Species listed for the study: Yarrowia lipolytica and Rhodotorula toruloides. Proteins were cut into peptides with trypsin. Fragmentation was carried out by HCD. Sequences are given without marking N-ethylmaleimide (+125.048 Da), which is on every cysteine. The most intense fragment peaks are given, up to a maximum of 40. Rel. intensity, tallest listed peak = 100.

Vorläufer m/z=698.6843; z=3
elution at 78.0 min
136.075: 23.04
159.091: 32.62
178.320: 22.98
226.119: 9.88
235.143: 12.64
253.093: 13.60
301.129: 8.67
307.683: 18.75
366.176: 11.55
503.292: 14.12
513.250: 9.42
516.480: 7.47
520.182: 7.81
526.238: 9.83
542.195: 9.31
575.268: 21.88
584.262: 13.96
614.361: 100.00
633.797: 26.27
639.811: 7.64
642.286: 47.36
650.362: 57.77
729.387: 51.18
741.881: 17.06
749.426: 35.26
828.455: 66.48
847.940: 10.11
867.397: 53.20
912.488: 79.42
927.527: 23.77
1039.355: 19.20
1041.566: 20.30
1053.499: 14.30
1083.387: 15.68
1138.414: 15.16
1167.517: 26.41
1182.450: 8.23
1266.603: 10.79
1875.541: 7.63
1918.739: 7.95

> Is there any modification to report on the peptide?
None.

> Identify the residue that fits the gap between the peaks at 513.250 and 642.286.
The gap equals 129.036 and corresponds to glutamate (E), which has a residue mass of 129.043.

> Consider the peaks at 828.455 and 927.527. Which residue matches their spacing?
Observed difference: 99.072. Matching residue: valine (V). Residue mass: 99.068.

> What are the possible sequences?
1. DHLFEPQWNVVDPITQR	near certain

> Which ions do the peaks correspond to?
614.361 y5, 307.683 y5(2+), 729.387 y6, 828.455 y7, 927.527 y8, 1041.566 y9, 253.093 b2, 366.176 b3, 513.250 b4, 642.286 b5, 867.397 b7, 1167.517 b9, 584.262 b9(2+), 633.797 b10(2+), 226.119 internal-PQ, 301.129 internal-WN, 526.238 internal-PQWN, 159.091 W immonium

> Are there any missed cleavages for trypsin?
Zero missed sites.

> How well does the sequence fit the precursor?
Theory gives m/z 698.6850; the error is then -0.9 ppm.

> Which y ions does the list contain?
y5, y6, y7, y8 and y9.